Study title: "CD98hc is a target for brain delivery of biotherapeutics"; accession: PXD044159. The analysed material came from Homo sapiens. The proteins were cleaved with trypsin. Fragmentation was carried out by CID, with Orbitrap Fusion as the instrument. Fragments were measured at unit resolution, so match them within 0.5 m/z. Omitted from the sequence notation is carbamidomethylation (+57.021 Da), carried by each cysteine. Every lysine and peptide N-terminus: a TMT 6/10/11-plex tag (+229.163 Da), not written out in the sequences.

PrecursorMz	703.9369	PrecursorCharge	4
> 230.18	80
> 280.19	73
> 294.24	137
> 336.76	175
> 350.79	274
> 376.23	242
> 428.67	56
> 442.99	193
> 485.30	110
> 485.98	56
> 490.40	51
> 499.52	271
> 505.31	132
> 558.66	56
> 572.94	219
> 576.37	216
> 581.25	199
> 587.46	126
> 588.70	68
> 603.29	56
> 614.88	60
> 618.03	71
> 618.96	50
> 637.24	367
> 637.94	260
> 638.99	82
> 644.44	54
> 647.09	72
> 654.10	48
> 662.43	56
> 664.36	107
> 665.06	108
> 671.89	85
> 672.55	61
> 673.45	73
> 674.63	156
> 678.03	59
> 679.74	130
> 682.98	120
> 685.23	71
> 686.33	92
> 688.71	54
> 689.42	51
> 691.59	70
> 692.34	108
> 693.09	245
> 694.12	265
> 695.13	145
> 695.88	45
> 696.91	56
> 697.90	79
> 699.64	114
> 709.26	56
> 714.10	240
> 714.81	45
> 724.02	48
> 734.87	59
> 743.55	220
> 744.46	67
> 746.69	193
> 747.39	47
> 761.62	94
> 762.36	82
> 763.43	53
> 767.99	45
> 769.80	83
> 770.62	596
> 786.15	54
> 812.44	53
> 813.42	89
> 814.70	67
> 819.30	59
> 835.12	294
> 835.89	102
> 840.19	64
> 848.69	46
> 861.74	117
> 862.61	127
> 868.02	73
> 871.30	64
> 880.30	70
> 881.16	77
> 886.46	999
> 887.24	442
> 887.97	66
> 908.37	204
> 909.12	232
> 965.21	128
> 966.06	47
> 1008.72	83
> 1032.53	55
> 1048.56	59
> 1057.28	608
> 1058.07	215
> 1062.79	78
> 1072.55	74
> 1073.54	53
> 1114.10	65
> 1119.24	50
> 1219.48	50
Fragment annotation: {"376.23": "y1 +K", "505.31": "y2 +E", "576.37": "y3 +A", "689.42": "y4 +L", "1072.55": "y8", "614.88": "y9++ +R", "664.36": "y10++ +V", "714.10": "y11++ +V", "770.62": "y12++ +I", "835.12": "y13++ +E", "965.21": "y15++ +LF", "1008.72": "y16++ +S", "1057.28": "y17++ +P", "587.46": "b1 +K", "294.24": "b1++", "350.79": "b2++ +I", "442.99": "b4++ +PS", "499.52": "b5++ +L", "572.94": "b6++ +F", "637.24": "b7++ +E", "694.12": "b8++ +I", "743.55": "b9++ +V", "871.30": "b11++ +VR", "581.25": "b11+++", "1062.79": "b15++", "1119.24": "b16++ +L", "746.69": "b16+++", "1219.48": "b18++ +AE", "813.42": "b18+++", "699.64": "p-H2O++++", "1073.54": "y8 isotope"}
Best candidate: KIPSLFEIVVRPTGQLAEK [0.99]
Theoretical neutral mass: 2811.7195 Da
Source protein: Zinc finger CCCH domain-containing protein 4 (ZC3H4, Q9UPT8)
Species: Homo sapiens
Observed mass: 2811.718 Da